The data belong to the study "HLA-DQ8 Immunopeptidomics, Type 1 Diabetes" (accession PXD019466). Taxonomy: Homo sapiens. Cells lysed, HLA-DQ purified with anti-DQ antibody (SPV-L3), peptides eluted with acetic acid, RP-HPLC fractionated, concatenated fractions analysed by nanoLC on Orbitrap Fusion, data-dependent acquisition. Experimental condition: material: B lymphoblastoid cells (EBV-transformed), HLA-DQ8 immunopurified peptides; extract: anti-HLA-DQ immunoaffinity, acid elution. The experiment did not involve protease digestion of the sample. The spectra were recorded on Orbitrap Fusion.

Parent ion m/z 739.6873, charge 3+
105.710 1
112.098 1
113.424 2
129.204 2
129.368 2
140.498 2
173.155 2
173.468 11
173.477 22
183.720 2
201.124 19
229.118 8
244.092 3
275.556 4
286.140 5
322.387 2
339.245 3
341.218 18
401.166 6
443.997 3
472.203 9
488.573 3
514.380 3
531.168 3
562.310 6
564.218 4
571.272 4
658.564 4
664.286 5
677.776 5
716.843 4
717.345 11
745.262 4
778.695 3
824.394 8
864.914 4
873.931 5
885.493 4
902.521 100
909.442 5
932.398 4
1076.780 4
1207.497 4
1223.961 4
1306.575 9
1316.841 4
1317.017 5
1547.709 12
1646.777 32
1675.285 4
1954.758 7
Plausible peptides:
1. DLGDAVVDGENDDPRPPNPPK | 90%
Chemical formula: C93H145N27O36
Calculated monoisotopic mass: 2216.0346 Da
Precursor mass error: +2.5 ppm
Bonds covered: 9 of 20
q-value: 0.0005
Protein match: CD99 antigen (CD99, P14209)
Position in protein: 54-74
Order taken from the database: D1-L2, G9-D13, P14-N18, P19-K21
Fragment annotation: y3 at 341.218, y8 at 902.521, y13 2+ at 716.843, y14 at 1547.709, y15 at 1646.777, b2 at 229.118, b3 at 286.140, b4 at 401.166, b5 at 472.203, b6 at 571.272, y8-NH3 at 885.493, y16-NH3 2+ at 864.914, a2 at 201.124, internal EN at 244.092, internal PRPPN at 562.310